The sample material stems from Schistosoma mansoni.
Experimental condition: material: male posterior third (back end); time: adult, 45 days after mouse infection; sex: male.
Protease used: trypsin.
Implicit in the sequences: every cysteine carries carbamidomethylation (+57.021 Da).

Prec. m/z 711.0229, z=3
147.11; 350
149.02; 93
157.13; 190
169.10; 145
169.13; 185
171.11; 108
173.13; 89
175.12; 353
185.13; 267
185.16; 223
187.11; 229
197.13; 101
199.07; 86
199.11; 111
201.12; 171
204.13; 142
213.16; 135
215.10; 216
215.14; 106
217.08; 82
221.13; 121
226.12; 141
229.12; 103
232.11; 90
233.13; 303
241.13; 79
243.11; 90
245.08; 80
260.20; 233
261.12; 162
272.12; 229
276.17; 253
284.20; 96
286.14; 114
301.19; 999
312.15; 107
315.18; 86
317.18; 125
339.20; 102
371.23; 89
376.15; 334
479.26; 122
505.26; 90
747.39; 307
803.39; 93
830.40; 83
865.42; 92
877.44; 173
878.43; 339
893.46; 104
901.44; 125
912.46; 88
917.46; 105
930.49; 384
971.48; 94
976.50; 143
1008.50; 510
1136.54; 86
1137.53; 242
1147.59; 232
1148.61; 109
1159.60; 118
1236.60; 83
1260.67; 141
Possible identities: {"VDGLDENGALSANKGDSVELK": "90%"}
Modifications: none; Precursor mass error: +1.3 ppm; Matched intensity: 19%; Bonds covered: 7 of 20; Neutral mass: 2130.047 Da; Order not fixed by the main ion series: V1-D2, L4-A9, S11-K14, G15-E19
Fragment assignments: y(1) = 147.11; y(2) = 260.20; y(7) = 747.39; y(11) = 1147.59; y(12) = 1260.67; b(2) = 215.10; b(3) = 272.12; y(3)-H2O = 371.23; y(17)-NH3++ = 865.42; a(2) = 187.11